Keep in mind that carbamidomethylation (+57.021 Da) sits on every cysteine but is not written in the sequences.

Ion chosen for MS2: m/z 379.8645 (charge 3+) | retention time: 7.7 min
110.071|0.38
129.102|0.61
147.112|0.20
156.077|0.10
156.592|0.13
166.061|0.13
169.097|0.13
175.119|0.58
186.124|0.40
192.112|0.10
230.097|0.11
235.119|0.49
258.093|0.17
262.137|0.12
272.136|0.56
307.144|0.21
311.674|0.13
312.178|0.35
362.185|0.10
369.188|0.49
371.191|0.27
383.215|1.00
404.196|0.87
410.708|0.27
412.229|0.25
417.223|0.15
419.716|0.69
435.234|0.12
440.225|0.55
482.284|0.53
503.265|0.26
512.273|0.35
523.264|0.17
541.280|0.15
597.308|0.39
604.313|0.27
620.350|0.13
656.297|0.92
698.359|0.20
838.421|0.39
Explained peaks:
175.119  y1 +R
312.178  y2 +H
156.592  y2++
383.215  y3 +A
192.112  y3++
482.284  y4 +V
597.308  y5 +D
698.359  y6 +T
272.136  b2 +RD
369.188  b3 +P
440.225  b4 +A
656.297  b6 +TD
523.264  b5-H2O
262.137  b5-H2O++
412.229  a4
169.097  int PA
110.071  imm. H
Possible peptides:
1. RDPATDVAHR [0.99]
Modifications: none; Chemical formula: C46H76N18O16; Error: +2.6 ppm; Intensity explained: 51%; Backbone bonds with an ion: 8 of 9; From protein: Protein-glutamine gamma-glutamyltransferase E (TGM3, A6QP57); Residues: 200-209; Measured neutral mass: 1136.572 Da; Residues the ladder does not order: R1-D2
Probably mixed in: IGKPHTVPCK [z=3] - y1 147.112, y2 307.144, y3 404.196, y4 503.265, y5 604.313, y7 838.421

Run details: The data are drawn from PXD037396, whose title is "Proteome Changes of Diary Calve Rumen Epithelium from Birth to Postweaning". Taxonomy: Bos taurus. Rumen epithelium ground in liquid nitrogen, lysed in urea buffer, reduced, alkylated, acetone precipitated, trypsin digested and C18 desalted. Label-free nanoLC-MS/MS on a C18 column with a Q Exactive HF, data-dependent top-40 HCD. Conditions of this sample: strain: Holstein; material: rumen epithelium. Digestion protease: trypsin. Recorded with HCD fragmentation (instrument: Q Exactive HF).